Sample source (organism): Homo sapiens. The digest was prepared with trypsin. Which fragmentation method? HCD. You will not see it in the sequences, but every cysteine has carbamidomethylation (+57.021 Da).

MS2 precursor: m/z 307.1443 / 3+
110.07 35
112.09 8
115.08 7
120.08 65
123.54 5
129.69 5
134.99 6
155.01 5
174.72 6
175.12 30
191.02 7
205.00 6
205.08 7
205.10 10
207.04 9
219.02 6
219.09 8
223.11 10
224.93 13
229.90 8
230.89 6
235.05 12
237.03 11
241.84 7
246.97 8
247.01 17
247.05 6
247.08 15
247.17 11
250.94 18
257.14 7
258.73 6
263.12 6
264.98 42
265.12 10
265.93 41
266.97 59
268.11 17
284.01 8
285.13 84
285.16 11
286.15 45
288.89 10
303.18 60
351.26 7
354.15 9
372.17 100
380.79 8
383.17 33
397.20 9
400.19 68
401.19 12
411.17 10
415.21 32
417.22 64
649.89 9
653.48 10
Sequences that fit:
1) FHSMNQR, 95%
Mods: none
Precursor mass error: -2.1 ppm
From protein: Epidermal growth factor receptor kinase substrate 8-like protein 2 (EPS8L2, Q9H6S3)
Protein positions: 704-710
Taxon: Homo sapiens
Residues the ladder does not order: F1-H2
Labelled peaks: y1 +R (175.12), y2 +Q (303.18), y3 +N (417.22), b2 +FH (285.13), b3 +S (372.17), y2-NH3 (286.15), y3-NH3 (400.19), b3-H2O (354.15), a2 (257.14), H immonium (110.07), R-NH3 immonium (112.09), F immonium (120.08)